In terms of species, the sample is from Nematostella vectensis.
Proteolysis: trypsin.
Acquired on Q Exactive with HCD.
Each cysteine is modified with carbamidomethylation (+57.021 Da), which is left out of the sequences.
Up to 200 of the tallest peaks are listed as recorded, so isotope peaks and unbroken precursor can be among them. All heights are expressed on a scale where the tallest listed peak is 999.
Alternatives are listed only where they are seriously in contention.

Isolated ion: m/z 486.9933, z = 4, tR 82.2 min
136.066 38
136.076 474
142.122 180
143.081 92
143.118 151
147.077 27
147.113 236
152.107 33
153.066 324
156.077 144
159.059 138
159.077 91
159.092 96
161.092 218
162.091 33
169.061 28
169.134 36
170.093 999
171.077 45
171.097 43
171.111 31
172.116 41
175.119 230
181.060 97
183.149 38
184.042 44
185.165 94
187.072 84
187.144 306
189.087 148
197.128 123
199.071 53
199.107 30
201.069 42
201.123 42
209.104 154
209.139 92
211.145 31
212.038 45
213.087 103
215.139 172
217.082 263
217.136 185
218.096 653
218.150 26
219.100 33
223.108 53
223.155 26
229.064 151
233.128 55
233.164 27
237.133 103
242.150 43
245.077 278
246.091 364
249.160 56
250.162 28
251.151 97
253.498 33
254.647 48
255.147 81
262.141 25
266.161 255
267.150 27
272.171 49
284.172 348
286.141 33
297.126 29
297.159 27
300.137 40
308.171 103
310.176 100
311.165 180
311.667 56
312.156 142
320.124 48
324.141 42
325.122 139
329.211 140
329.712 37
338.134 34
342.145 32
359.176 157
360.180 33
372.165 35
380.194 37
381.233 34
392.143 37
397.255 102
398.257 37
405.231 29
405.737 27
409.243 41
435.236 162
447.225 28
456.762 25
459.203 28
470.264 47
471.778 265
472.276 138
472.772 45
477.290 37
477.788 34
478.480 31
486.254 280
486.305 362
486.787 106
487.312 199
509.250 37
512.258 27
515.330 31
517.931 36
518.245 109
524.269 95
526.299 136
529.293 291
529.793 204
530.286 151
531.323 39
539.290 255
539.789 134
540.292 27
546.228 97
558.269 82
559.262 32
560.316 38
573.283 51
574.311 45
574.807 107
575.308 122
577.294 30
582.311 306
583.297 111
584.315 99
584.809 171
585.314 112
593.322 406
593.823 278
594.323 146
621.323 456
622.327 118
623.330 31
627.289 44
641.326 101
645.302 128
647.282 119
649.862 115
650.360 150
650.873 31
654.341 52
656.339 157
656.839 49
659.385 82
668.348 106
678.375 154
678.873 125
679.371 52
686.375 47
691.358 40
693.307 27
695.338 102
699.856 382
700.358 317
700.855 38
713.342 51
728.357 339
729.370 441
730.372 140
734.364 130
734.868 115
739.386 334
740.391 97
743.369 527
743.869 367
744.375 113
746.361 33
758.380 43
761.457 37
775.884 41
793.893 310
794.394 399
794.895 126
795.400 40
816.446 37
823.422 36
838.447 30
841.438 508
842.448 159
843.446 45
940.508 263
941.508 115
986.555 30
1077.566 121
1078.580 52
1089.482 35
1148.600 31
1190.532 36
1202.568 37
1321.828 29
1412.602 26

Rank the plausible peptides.
  NMITSSYAHVLSDEIHK 99%

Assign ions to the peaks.
147.113 = y1 +K | 284.172 = y2 +H | 397.255 = y3 +I | 526.299 = y4 +E | 641.326 = y5 +D | 728.357 = y6 +S | 841.438 = y7 +L | 940.508 = y8 +V | 1077.566 = y9 +H | 539.290 = y9^2 | 1148.600 = y10 +A | 574.807 = y10^2 | 656.339 = y11^2 +Y | 699.856 = y12^2 +S | 743.369 = y13^2 +S | 793.893 = y14^2 +T | 246.091 = b2 +NM | 359.176 = b3 +I | 266.161 = y2-H2O | 254.647 = y4-H2O^2 | 530.286 = y9-H2O^2 | 734.364 = y13-H2O^2 | 229.064 = b2-NH3 | 342.145 = b3-NH3 | 218.096 = a2 | 308.171 = internal-AHV | 320.124 = internal-SSY-H2O | 338.134 = internal-SSY | 372.165 = internal-YAH | 380.194 = internal-EIH | 136.076 = immonium Y | 219.100 = a2 13C | 360.180 = b3 13C | 398.257 = y3 13C | 539.789 = y9^2 13C | 540.292 = y9^2 13C2 | 575.308 = y10^2 13C | 656.839 = y11^2 13C | 700.358 = y12^2 13C | 700.855 = y12^2 13C2 | 734.868 = y13-H2O^2 13C | 743.869 = y13^2 13C | 744.375 = y13^2 13C2 | 794.394 = y14^2 13C | 794.895 = y14^2 13C2 | 795.400 = y14^2 13C3 | 842.448 = y7 13C | 843.446 = y7 13C2 | 941.508 = y8 13C
Apparently also in the isolation window: GFGHIGVAVPDVYK [z=3] - 310.176 = y2 | 409.243 = y3 | 512.258 = b5 | 524.269 = y4 | 621.323 = y5 | 668.348 = b7 | 739.386 = b8